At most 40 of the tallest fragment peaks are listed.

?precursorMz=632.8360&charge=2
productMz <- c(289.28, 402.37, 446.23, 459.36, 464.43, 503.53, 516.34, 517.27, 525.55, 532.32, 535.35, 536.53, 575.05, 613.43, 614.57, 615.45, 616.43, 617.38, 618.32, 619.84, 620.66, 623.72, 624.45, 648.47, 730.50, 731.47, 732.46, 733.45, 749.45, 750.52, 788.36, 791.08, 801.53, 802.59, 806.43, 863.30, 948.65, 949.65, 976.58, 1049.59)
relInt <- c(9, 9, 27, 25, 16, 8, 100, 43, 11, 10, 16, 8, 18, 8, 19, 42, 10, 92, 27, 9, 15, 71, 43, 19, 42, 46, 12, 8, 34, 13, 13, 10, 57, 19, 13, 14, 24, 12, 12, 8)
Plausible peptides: {"SGATFAITGGINR": "99%"}
Matched intensity: 76% | Observed mass: 1263.657 Da
Marked peaks: 289.28 (y2), 402.37 (y3), 459.36 (y4), 516.34 (y5), 617.38 (y6), 730.50 (y7), 801.53 (y8), 948.65 (y9), 1049.59 (y10), 525.55 (y10 2+), 464.43 (b5), 535.35 (b6), 648.47 (b7), 749.45 (b8), 806.43 (b9), 976.58 (b11), 446.23 (b5-H2O), 731.47 (b8-H2O), 623.72 (precursor-H2O 2+), 517.27 (y5 iso1), 618.32 (y6 iso1), 732.46 (b8-H2O iso1), 750.52 (b8 iso1), 802.59 (y8 iso1), 949.65 (y9 iso1)

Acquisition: Species listed for the study: Bathymodiolus thermophilus and Bathymodiolus azoricus. The sample: material: gill tissue. Digestion enzyme: trypsin. Fragments were measured at unit resolution, so match them within 0.5 m/z.